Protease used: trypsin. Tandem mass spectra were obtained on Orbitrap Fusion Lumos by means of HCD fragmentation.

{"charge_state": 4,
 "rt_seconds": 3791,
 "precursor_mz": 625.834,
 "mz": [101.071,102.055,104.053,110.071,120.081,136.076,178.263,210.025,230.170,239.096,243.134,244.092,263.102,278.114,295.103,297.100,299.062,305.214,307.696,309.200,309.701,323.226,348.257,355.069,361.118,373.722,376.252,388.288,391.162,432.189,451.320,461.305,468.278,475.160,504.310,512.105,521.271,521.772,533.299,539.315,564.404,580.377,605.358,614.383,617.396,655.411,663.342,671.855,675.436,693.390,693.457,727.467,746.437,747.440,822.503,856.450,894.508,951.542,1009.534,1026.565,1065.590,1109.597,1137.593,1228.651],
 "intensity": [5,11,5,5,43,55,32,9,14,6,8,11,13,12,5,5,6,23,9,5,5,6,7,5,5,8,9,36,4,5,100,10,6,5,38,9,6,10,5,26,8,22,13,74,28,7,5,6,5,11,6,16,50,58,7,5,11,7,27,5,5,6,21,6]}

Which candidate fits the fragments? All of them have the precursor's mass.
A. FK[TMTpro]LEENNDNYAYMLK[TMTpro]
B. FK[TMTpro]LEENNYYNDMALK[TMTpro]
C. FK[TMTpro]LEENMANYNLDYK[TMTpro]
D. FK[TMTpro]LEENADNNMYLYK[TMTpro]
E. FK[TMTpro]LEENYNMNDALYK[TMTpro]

E: FK[TMTpro]LEENYNMNDALYK[TMTpro]. Totals of matched b and y ions: 8 for A, 9 for B, 9 for C, 10 for D and 12 for E.

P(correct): 99%
Labelled peaks:
- y1, 451.320
- y2, 614.383
- imm(Y), 136.076
- imm(F), 120.081
- whole tag, 305.214
- b2, 580.377
- y3, 727.467
- imm(E), 102.055
- y2++, 307.696
- b5, 951.542
- b4, 822.503
- b7, 1228.651
- b3, 693.457
- b8++, 671.855
- NMND internal, 475.160
- b8-NH3++, 663.342
- b6, 1065.590
- MND internal, 361.118
- K[TMTpro]LE internal, 675.436
- imm(M), 104.053
- b6++, 533.299